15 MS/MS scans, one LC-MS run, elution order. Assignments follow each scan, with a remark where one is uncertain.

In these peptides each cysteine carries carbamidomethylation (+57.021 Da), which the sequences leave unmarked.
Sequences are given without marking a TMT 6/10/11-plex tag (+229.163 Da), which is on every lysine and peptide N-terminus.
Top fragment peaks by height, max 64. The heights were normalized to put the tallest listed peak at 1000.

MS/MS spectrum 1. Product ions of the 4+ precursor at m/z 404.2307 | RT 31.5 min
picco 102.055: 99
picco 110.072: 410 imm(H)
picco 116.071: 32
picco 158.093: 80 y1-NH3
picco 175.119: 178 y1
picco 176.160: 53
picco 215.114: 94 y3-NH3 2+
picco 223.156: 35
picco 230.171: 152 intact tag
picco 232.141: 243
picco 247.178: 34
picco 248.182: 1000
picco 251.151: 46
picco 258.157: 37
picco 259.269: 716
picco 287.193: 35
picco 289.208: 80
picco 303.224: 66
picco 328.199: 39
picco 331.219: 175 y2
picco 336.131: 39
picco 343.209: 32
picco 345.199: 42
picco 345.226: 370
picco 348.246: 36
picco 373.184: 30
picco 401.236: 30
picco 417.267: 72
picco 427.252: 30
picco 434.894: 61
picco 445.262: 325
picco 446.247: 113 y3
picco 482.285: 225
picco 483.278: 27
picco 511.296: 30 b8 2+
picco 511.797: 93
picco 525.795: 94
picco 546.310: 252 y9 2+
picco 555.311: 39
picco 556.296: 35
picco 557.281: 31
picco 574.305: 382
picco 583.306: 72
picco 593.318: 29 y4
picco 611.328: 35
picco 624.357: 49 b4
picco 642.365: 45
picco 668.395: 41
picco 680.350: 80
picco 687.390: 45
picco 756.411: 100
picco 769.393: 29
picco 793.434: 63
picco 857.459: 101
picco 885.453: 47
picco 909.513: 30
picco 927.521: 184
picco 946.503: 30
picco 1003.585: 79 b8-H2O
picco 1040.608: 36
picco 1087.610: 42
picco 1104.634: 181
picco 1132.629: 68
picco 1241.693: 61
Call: HGVTLQVGFN(+0.98)RR - 90%
Formula: C68[13C]4H117N22[15N]O19
Matched intensity: 22%
From protein: Uncharacterized oxidoreductase YrbE (yrbE, O05389)
Position in protein: 116-127
Measured neutral mass: 1612.894 Da

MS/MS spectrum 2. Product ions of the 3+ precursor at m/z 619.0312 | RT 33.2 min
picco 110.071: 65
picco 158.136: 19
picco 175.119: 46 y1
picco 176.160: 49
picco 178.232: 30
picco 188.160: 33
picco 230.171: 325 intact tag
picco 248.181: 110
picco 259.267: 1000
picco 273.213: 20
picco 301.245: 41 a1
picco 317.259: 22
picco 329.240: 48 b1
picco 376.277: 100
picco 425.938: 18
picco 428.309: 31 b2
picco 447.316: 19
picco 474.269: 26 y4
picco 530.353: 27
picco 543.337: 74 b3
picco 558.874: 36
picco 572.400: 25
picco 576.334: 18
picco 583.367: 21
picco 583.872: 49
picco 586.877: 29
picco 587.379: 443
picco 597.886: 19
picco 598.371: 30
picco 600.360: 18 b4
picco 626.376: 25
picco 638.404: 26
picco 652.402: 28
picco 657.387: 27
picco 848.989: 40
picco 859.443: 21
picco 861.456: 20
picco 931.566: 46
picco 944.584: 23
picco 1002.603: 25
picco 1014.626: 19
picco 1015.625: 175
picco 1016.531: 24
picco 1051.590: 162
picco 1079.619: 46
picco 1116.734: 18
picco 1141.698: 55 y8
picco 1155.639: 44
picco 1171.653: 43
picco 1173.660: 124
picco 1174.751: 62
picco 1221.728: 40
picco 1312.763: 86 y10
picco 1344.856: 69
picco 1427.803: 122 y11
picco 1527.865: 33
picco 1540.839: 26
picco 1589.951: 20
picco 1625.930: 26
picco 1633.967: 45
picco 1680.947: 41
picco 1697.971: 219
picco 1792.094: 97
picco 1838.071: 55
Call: VVN(+0.98)GNPNVKPTTR - 80%
Measured neutral mass: 1854.072 Da

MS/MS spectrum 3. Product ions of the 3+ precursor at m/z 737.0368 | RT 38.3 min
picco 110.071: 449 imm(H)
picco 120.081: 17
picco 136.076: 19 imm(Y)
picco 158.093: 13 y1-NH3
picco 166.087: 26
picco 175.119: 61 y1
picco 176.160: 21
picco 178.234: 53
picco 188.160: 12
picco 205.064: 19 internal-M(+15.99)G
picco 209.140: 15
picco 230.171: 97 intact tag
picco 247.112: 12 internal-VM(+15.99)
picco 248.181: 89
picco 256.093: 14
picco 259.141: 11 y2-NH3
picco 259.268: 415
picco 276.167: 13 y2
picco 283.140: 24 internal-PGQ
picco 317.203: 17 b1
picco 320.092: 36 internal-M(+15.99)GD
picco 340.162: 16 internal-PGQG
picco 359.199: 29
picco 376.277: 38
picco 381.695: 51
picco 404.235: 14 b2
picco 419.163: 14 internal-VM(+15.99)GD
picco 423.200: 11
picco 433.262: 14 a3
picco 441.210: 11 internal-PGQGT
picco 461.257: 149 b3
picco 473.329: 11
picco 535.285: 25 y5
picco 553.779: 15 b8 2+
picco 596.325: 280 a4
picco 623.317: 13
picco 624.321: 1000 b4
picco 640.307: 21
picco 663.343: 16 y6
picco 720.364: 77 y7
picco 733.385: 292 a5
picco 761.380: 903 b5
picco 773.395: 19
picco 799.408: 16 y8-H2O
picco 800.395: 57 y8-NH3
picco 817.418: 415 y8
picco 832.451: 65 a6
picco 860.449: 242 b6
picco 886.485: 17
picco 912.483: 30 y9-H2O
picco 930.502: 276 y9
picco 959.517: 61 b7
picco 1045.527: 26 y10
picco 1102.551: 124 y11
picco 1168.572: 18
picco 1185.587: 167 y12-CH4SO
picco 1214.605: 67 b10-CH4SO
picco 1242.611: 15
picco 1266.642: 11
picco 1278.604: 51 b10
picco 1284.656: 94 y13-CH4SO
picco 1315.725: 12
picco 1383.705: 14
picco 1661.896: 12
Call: SSGYHVVM(+15.99)GDLPGQGTTTR at M+1 - 99%
Formula: C90[13C]4H151N26[15N]O32S
Matched intensity: 85%
From protein: Phospholipase YtpA (ytpA, O34705)
Position in protein: 35-53
Measured neutral mass: 2208.089 Da (M+1 peak)

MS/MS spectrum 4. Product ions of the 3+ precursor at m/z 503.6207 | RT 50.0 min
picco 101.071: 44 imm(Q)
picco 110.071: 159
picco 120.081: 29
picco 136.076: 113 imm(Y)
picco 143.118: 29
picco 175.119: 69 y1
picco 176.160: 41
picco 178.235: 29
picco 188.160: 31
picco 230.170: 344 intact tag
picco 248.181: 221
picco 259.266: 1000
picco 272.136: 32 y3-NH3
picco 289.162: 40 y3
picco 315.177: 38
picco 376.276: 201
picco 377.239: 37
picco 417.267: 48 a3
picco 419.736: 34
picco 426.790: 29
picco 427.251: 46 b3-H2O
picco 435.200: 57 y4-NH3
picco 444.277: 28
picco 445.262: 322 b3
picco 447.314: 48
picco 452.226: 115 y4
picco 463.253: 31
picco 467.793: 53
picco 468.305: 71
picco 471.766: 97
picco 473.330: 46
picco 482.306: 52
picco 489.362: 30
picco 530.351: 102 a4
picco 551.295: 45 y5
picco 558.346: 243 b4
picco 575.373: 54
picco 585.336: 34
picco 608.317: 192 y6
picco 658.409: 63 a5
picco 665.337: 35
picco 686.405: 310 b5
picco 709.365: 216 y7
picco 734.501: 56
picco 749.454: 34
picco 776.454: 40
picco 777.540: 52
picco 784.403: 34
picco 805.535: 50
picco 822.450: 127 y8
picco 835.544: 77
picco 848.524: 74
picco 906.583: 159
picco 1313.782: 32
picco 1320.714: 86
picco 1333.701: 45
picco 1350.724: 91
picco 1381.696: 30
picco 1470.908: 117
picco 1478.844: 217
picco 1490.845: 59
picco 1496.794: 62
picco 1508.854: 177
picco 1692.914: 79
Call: GGTIQITGVYGGR at M+1 - 99%
Formula: C63[13C]4H111N18[15N]O20
Matched intensity: 39%
From protein: Uncharacterized zinc-type alcohol dehydrogenase-like protein AdhB (adhB, O06012)
Position in protein: 291-303
Measured neutral mass: 1507.840 Da (M+1 peak)

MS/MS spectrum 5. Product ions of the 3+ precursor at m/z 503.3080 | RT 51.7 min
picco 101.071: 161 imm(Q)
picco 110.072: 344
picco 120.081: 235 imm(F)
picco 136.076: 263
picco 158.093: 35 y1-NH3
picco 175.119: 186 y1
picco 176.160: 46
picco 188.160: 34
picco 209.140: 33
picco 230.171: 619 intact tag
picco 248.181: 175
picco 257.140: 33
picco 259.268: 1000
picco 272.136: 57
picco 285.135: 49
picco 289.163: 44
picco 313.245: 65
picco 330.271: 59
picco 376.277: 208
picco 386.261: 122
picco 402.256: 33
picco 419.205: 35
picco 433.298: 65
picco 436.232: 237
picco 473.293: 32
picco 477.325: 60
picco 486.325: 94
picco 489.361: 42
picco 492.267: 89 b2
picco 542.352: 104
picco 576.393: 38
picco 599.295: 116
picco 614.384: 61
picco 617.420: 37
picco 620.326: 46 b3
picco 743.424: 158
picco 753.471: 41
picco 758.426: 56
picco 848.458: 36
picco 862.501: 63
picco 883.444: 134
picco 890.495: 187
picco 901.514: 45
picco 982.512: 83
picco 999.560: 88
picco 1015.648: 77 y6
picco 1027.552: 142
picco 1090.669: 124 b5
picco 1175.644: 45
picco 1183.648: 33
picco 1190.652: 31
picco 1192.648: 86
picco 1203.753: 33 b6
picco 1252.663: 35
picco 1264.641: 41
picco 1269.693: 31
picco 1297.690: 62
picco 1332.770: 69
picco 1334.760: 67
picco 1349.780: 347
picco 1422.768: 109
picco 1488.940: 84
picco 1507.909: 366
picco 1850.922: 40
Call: FDQLKIER at M+1 - 70%
Measured neutral mass: 1506.902 Da (M+1 peak)

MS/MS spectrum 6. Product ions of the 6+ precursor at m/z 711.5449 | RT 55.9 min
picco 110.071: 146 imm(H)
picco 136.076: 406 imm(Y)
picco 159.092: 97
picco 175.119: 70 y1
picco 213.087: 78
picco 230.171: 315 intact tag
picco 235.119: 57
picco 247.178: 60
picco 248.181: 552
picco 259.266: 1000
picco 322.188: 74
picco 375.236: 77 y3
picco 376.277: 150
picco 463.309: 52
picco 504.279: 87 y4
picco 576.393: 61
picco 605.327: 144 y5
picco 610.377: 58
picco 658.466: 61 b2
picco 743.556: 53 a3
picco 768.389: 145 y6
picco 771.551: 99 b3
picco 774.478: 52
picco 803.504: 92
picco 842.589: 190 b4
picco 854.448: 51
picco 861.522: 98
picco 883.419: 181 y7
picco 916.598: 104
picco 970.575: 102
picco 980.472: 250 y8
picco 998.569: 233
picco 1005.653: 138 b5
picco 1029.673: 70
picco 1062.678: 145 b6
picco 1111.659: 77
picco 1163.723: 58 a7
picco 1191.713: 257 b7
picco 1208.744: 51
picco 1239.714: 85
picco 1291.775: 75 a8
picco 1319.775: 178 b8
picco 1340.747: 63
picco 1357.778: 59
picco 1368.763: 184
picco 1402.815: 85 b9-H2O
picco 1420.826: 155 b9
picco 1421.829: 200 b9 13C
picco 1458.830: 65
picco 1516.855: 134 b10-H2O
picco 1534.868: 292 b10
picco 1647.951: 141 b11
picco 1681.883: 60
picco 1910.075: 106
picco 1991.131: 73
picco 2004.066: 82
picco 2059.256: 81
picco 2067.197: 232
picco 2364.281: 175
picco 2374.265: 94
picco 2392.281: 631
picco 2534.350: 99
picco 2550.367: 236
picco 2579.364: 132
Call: KALAYGEQTNIPHHM(+15.99)VKPYDGEVPDYTESLR at M+2 - 95%
Formula: C182[13C]12H300N45[15N]3O57S
Matched intensity: 42%
From protein: Kinase-associated lipoprotein B (kapB, Q08429)
Position in protein: 62-92
Measured neutral mass: 4263.226 Da (M+2 peak)

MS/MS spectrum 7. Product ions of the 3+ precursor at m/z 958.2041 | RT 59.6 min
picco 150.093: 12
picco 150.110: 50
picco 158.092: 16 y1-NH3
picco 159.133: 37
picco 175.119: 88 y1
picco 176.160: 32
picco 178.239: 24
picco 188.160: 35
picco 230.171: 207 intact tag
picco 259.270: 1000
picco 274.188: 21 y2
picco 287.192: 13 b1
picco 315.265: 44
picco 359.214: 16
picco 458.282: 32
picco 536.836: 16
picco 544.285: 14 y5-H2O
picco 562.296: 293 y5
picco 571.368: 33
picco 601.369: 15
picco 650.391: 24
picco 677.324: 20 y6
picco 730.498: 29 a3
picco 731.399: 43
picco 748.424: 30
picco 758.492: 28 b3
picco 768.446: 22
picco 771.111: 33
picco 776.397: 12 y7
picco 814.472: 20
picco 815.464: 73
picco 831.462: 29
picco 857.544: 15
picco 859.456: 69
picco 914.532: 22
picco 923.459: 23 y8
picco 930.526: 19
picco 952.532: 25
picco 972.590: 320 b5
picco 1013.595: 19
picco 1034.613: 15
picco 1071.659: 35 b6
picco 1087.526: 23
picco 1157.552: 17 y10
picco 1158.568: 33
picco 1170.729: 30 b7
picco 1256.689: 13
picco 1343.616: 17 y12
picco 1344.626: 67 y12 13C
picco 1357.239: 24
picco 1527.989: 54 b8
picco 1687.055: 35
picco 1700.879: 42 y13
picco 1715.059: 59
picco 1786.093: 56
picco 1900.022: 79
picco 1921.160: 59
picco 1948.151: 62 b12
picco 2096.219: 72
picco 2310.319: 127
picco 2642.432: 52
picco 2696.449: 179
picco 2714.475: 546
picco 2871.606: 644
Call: GNKVDVVKGEAYFVDSNSVR at M+2 - 99%
Formula: C119[13C]12H211N30[15N]3O38
Matched intensity: 27%
From protein: Dihydrolipoyl dehydrogenase (pdhD, P21880)
Position in protein: 109-128
Measured neutral mass: 2871.590 Da (M+2 peak)

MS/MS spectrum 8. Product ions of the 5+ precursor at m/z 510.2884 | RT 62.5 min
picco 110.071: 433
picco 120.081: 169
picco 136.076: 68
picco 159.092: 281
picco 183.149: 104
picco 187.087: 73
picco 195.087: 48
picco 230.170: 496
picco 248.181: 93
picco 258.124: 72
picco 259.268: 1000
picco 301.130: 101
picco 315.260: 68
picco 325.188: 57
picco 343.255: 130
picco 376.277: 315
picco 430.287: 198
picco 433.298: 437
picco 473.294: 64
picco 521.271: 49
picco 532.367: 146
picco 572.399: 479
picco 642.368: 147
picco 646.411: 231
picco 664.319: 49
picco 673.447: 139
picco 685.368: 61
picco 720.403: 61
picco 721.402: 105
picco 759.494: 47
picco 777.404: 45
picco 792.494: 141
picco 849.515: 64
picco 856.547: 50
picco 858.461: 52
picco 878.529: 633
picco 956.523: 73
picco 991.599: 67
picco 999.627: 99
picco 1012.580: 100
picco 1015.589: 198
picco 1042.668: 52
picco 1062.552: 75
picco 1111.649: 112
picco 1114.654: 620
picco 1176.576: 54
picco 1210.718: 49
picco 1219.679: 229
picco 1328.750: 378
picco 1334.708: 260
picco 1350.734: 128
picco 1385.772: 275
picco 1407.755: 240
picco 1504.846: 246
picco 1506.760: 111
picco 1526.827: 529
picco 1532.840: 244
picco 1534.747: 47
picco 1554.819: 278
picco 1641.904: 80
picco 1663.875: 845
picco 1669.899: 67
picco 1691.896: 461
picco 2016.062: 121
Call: unassigned
Measured neutral mass: 2546.406 Da

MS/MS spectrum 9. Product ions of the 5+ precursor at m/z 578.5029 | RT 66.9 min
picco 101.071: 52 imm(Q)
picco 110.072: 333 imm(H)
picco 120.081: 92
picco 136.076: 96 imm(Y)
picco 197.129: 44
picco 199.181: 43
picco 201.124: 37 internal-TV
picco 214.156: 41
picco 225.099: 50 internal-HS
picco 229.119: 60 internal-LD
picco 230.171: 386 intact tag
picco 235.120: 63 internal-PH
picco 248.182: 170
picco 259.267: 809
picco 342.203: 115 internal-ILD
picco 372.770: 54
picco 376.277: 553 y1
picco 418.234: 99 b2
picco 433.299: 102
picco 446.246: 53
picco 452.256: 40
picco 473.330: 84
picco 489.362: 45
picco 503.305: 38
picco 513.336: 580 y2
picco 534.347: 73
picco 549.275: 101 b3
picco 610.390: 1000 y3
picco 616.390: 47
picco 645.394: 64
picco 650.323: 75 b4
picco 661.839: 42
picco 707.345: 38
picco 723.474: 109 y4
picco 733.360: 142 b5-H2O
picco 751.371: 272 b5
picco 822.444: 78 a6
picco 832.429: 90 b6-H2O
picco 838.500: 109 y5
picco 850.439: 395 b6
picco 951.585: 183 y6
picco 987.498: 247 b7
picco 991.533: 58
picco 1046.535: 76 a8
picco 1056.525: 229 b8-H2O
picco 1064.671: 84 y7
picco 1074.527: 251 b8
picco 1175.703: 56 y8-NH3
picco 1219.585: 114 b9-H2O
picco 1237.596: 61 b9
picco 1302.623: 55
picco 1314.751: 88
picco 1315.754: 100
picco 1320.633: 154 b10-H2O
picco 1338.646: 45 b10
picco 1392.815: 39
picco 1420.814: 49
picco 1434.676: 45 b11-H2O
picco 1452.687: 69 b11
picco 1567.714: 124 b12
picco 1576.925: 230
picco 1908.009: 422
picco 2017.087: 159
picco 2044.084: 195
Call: GMMTTVHSYTNDQQILDLPHK at M+1 - 98%
Formula: C120[13C]8H205N31[15N]2O38S2
Matched intensity: 67%
From protein: Glyceraldehyde-3-phosphate dehydrogenase 1 (gapA, P09124)
Position in protein: 173-193
Measured neutral mass: 2887.478 Da (M+1 peak)

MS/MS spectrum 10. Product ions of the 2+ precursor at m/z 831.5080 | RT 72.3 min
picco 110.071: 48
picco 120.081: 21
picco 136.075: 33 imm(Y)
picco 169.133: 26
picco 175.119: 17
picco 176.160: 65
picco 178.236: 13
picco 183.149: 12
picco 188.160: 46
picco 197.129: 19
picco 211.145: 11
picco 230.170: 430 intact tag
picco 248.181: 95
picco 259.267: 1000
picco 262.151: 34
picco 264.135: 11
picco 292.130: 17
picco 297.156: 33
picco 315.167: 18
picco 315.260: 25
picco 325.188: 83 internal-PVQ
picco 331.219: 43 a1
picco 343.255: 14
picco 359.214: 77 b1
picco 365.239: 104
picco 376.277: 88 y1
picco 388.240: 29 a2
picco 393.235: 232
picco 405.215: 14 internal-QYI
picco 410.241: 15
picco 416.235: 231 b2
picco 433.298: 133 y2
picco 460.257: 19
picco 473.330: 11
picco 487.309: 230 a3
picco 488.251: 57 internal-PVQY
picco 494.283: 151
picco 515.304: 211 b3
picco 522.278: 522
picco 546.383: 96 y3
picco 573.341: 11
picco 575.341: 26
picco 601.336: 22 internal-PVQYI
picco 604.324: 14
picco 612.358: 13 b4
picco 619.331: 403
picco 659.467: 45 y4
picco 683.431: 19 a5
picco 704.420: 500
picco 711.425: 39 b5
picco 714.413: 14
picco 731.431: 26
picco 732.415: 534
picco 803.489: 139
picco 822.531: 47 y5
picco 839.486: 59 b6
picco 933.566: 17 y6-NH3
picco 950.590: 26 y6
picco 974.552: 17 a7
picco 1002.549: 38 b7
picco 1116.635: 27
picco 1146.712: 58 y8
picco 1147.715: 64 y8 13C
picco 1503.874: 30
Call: EGVPVQYIIGK at M+1 - 99%
Formula: C72[13C]8H131N15[15N]2O20
Matched intensity: 34%
From protein: Release factor glutamine methyltransferase (prmC, P45873)
Position in protein: 65-75
Measured neutral mass: 1661.001 Da (M+1 peak)

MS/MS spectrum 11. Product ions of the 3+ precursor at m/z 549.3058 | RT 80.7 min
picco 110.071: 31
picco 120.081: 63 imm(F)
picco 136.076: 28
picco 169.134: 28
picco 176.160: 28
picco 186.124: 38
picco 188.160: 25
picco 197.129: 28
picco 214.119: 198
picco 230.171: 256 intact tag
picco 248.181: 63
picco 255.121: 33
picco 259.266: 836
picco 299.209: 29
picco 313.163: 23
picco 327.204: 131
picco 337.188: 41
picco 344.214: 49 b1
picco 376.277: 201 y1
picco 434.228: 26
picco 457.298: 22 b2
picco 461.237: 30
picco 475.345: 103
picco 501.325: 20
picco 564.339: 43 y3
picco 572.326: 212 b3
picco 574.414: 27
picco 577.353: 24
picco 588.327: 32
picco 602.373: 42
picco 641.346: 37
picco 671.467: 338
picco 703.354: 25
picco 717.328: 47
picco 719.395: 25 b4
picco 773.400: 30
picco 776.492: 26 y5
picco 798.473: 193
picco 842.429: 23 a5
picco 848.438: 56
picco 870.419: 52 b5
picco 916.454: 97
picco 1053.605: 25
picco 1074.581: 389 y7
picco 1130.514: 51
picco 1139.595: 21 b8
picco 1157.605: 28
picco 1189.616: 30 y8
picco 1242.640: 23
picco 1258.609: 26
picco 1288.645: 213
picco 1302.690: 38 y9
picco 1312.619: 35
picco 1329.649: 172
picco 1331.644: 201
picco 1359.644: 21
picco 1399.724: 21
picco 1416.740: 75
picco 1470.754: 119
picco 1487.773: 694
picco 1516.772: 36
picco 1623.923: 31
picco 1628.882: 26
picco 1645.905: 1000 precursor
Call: NIDFEIVGMK plus a sodium ion in place of a proton (+21.982 Da), site not determined - 90%
From protein: Ribonuclease R (rnr, O32231)
Position in protein: 702-711
Measured neutral mass: 1644.896 Da

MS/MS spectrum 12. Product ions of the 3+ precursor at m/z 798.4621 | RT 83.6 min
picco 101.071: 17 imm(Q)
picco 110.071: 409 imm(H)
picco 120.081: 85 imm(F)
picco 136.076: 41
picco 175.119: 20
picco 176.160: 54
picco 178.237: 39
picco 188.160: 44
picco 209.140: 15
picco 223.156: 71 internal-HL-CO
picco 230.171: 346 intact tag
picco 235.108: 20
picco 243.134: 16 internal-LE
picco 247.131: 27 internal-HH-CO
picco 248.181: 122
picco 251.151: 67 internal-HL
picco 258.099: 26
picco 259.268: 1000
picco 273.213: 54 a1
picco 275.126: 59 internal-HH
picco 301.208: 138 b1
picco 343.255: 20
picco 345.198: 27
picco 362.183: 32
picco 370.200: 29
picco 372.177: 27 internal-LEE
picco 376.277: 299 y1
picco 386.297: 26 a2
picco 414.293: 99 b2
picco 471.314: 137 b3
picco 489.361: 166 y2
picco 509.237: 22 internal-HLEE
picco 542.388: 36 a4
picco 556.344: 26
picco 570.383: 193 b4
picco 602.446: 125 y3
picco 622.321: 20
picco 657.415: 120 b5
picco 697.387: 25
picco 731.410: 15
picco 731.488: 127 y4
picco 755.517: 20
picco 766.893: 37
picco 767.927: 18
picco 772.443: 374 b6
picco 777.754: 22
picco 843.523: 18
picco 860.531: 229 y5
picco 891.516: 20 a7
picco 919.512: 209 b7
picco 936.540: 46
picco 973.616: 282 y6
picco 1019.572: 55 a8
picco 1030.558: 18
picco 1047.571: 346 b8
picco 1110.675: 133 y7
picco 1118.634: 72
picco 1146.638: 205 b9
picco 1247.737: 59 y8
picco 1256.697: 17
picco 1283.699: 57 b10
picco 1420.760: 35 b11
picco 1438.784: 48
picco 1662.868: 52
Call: AIGVSN(+0.98)FQVHHLEELLK - 99%
Formula: C104[13C]8H179N25[15N]2O30
Matched intensity: 71%
From protein: Glyoxal reductase (yvgN, O32210)
Position in protein: 137-153
Measured neutral mass: 2392.364 Da

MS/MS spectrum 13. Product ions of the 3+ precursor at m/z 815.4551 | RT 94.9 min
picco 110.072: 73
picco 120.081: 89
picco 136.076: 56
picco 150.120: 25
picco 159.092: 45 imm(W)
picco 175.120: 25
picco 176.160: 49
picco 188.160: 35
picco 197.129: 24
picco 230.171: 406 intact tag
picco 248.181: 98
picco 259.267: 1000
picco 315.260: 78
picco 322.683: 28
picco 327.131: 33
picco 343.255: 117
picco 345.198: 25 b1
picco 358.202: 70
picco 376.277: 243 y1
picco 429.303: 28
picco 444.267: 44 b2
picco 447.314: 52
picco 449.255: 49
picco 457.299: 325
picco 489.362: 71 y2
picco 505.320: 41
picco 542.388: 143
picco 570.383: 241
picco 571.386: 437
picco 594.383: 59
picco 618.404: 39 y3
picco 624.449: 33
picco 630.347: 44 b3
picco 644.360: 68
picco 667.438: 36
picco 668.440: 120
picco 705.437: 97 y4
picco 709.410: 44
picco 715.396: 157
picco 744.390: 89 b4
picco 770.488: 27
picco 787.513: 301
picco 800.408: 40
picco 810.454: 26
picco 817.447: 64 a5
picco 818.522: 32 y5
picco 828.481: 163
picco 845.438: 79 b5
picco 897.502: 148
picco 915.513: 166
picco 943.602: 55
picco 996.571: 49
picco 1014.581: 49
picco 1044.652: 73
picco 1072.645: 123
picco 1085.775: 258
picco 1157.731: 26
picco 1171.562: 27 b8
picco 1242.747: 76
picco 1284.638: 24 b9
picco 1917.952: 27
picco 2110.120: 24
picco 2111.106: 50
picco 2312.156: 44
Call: DVWNTPNN(+0.98)IVNQLSELK at M+1 - 40% / DVWNTPN(+0.98)NIVNQLSELK at M+1 - 35% / DVWNTPNNIVNQLSELK at M+2 - 15%
From protein: D-alanyl carrier protein (dltC, P39579)
Position in protein: 62-78
Measured neutral mass: 2443.343 Da (M+1 peak)

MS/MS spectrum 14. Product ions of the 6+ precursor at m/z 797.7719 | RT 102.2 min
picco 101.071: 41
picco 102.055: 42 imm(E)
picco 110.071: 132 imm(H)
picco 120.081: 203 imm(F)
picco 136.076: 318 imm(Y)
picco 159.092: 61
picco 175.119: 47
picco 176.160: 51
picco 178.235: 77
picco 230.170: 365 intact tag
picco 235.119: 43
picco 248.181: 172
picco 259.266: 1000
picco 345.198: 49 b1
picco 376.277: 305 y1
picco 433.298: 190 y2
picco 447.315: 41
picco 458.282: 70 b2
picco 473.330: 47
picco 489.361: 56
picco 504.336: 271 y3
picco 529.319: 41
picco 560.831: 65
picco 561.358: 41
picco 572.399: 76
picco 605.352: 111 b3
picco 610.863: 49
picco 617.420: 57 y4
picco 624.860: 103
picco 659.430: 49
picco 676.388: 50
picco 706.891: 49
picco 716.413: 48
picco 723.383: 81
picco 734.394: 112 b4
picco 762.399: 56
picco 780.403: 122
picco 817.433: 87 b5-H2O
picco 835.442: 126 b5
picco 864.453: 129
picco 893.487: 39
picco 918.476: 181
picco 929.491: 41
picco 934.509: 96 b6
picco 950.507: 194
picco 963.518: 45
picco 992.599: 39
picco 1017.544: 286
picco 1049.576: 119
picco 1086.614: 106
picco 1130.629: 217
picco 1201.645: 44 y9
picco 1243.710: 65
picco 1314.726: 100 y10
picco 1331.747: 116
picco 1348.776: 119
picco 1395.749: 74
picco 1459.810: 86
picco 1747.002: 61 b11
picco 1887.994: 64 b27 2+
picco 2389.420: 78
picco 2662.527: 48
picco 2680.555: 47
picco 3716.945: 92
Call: DLFETVLNVEKPKHELTIEEADNDLDGLNYLAGK with a sodium ion in place of a proton (+21.982 Da); the site is not settled - 40%
Measured neutral mass: 4780.588 Da

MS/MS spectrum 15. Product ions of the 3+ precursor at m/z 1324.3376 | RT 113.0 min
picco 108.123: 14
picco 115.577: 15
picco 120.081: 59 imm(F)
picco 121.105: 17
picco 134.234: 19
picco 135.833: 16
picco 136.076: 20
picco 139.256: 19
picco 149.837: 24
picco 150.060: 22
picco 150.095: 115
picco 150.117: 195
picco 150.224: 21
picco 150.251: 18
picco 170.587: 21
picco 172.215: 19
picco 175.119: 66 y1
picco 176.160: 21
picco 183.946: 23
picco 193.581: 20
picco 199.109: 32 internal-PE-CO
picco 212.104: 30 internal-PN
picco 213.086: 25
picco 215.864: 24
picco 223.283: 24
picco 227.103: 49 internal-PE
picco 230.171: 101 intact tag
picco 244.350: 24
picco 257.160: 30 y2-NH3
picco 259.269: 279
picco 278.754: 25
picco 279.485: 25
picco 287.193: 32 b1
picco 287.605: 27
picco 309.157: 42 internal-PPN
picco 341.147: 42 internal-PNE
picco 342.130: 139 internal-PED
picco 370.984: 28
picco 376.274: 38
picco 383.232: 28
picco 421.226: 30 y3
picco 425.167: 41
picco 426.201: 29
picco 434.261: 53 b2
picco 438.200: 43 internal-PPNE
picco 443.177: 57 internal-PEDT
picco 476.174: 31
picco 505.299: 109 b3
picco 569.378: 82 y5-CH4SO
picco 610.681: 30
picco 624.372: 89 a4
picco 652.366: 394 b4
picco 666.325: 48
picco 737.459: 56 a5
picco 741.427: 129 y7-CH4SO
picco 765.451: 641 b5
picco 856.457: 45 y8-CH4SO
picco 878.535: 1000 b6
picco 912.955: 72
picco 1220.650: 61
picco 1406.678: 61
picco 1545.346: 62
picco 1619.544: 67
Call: GFAFLLPEDTSLSDVFIPPNELNTAMN(+0.98)GDIVM(+15.99)VR at M+2 - 30% / GFAFLLPEDTSLSDVFIPPN(+0.98)ELNTAMNGDIVM(+15.99)VR at M+2 - 10% / GFAFLLPEDTSLSDVFIPPNELNTAMNGDIVM(+15.99)VR at M+3 - 10% / GFAFLLPEDTSLSDVFIPPNELN(+0.98)TAMNGDIVM(+15.99)VR at M+2 - 5%
Measured neutral mass: 3969.991 Da (M+2 peak)

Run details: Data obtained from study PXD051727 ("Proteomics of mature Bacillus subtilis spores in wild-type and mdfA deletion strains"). The sample is from Bacillus subtilis PY79. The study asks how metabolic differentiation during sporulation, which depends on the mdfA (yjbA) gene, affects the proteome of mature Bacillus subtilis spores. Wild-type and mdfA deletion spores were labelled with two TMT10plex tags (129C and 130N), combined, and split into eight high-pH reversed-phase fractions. Conditions of this sample: strain: PY79; material: mature spores; extract: high pH reversed-phase peptide fraction; fraction: 5. Proteins were cut into peptides with trypsin. Spectra were acquired on Orbitrap Fusion.